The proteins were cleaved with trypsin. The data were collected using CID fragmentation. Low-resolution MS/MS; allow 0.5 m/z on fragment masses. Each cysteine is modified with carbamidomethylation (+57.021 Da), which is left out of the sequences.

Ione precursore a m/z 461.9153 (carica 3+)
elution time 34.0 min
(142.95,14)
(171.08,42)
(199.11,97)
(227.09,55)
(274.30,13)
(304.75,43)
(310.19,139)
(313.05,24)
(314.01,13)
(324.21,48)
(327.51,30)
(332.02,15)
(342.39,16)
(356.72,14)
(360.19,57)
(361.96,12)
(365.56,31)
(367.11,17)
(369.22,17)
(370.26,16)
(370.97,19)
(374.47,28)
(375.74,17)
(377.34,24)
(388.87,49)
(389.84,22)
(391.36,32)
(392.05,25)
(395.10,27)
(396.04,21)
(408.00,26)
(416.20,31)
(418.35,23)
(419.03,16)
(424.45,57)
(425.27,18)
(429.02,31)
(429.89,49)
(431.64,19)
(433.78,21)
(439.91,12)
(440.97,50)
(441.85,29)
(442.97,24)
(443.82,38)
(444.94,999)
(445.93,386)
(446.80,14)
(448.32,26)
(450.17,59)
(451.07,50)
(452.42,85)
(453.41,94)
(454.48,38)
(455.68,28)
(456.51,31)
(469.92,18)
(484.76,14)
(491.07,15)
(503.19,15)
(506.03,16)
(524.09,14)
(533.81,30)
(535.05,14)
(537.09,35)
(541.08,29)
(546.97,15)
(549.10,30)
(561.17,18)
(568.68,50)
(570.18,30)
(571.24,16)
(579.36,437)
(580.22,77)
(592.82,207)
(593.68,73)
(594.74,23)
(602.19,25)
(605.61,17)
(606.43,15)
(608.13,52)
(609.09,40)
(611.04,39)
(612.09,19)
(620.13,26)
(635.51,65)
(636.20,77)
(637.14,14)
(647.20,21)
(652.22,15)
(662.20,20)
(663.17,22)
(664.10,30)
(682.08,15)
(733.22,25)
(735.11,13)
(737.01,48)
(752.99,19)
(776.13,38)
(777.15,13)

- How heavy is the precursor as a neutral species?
  Result 1382.724 Da; calc: (m/z − 1.00728) × 3.

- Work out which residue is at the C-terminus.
  Residue: lysine (K).

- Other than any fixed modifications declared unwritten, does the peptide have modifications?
  Yes, it has oxidation on M10.

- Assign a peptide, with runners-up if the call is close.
  LLAHLVEAEM[Oxidation]NK
How sure: very likely, 95%
Next best: nothing close

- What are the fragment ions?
  a2 199.11 | b2 227.09 | y3 408.00 | y4 537.09 | y10++ 579.36 | y5 608.13